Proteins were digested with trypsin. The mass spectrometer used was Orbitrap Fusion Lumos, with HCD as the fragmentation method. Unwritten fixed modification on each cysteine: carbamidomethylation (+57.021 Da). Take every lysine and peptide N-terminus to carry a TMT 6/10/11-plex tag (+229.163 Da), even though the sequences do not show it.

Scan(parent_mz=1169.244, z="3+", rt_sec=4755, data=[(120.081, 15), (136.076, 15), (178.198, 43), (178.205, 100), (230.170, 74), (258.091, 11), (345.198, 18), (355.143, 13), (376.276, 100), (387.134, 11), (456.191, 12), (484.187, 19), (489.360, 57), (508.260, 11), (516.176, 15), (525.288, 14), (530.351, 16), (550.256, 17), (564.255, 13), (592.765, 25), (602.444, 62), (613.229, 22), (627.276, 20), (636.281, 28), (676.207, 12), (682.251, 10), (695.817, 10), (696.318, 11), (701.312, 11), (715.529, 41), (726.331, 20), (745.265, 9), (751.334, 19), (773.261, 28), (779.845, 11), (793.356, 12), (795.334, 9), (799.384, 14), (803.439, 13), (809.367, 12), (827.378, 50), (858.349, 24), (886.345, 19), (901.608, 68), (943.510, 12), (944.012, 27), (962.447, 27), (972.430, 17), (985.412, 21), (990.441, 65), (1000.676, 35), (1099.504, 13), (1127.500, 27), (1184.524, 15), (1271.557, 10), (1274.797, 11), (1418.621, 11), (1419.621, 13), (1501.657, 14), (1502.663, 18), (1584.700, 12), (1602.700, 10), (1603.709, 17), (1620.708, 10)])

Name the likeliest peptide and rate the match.
DYW(diox)TYHGSFTTPPCEECIVWLLLK [probable, 90%]

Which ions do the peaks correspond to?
[(120.081, "imm F"), (136.076, "imm Y"), (230.170, "cleaved tag"), (258.091, "internal PC"), (345.198, "b1+"), (355.143, "internal PPC"), (376.276, "y1+"), (387.134, "internal PCE"), (456.191, "internal TPPC"), (484.187, "internal PPCE"), (489.360, "y2+"), (508.260, "b2+"), (516.176, "internal PCEE"), (564.255, "b6++"), (592.765, "b7++"), (602.444, "y3+"), (613.229, "internal PPCEE"), (627.276, "b8-H2O++"), (636.281, "b8++"), (676.207, "internal PCEEC"), (715.529, "y4+"), (726.331, "b3+"), (751.334, "b10-H2O++"), (773.261, "internal PPCEEC"), (799.384, "a4+"), (809.367, "b4-H2O+"), (827.378, "b4+"), (901.608, "y5+"), (943.510, "y13++"), (962.447, "a5+"), (972.430, "b5-H2O+"), (990.441, "b5+"), (1000.676, "y6+"), (1099.504, "a6+"), (1127.500, "b6+"), (1184.524, "b7+"), (1271.557, "b8+"), (1418.621, "b9+"), (1419.621, "b9+ iso1"), (1501.657, "b10-H2O+"), (1502.663, "b10-H2O+ iso1"), (1602.700, "b11-H2O+"), (1603.709, "b11-H2O+ iso1"), (1620.708, "b11+")]